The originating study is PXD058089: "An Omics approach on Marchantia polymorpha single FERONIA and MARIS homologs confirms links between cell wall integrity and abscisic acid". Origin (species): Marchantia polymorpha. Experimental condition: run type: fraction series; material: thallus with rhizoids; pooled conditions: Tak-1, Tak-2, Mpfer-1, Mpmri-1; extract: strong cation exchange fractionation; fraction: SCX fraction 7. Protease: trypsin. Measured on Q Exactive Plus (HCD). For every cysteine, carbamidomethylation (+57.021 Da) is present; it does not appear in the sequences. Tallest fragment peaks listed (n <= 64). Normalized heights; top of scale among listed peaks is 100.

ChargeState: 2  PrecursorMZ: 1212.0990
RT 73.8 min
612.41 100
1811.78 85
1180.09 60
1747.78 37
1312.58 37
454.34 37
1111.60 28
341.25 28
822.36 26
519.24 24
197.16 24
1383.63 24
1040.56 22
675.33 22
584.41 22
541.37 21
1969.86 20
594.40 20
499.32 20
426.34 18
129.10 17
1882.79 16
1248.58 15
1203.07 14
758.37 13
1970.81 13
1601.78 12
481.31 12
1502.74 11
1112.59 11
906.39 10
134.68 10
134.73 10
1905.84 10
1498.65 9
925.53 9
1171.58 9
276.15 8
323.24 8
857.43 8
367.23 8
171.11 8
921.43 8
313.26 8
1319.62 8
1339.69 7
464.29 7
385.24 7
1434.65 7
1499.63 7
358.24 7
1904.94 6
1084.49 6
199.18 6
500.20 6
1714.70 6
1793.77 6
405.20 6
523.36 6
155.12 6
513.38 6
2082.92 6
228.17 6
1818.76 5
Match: KVIISAPSEDAPMYVM[+15.9949]GVNEEK (confidence 99%)
Precursor mass error: +3.1 ppm | Explained intensity: 83%
Peak annotations:
612.41 100 <b(6)>
1811.78 85 <y(16)>
1180.09 60 <parent-CH4SO++>
1747.78 37 <y(16)-CH4SO>
1312.58 37 <y(11)>
454.34 37 <b(4)>
1111.60 28 <b(11)>
341.25 28 <b(3)>
822.36 26 <y(7)>
519.24 24 <y(4)>
197.16 24 <n/a>
1383.63 24 <y(12)>
1040.56 22 <b(10)>
675.33 22 <y(6)>
584.41 22 <a(6)>
541.37 21 <b(5)>
1969.86 20 <y(18)>
594.40 20 <b(6)-H2O>
499.32 20 <n/a>
426.34 18 <a(4)>
129.10 17 <y(1)-H2O>
1882.79 16 <y(17)>
1248.58 15 <y(11)-CH4SO>
1203.07 14 <parent-H2O++>
758.37 13 <y(7)-CH4SO>
1970.81 13 <n/a>
1601.78 12 <n/a>
481.31 12 <n/a>
1502.74 11 <b(14)>
1112.59 11 <n/a>
906.39 10 <y(16)++>
134.68 10 <n/a>
134.73 10 <n/a>
1905.84 10 <y(18)-CH4SO>
1498.65 9 <y(13)>
925.53 9 <b(9)>
1171.58 9 <n/a>
276.15 8 <y(2)>
323.24 8 <b(3)-H2O>
857.43 8 <y(8)-CH4SO>
367.23 8 <n/a>
171.11 8 <n/a>
921.43 8 <y(8)>
313.26 8 <a(3)>
1319.62 8 <y(12)-CH4SO>
1339.69 7 <b(13)>
464.29 7 <n/a>
385.24 7 <int IISA>
1434.65 7 <y(13)-CH4SO>
1499.63 7 <n/a>
358.24 7 <n/a>
1904.94 6 <b(18)>
1084.49 6 <y(9)>
199.18 6 <n/a>
500.20 6 <n/a>
1714.70 6 <y(15)>
1793.77 6 <y(16)-H2O>
405.20 6 <y(3)>
523.36 6 <b(5)-H2O>
155.12 6 <n/a>
513.38 6 <a(5)>
2082.92 6 <y(19)>
228.17 6 <b(2)>
1818.76 5 <n/a>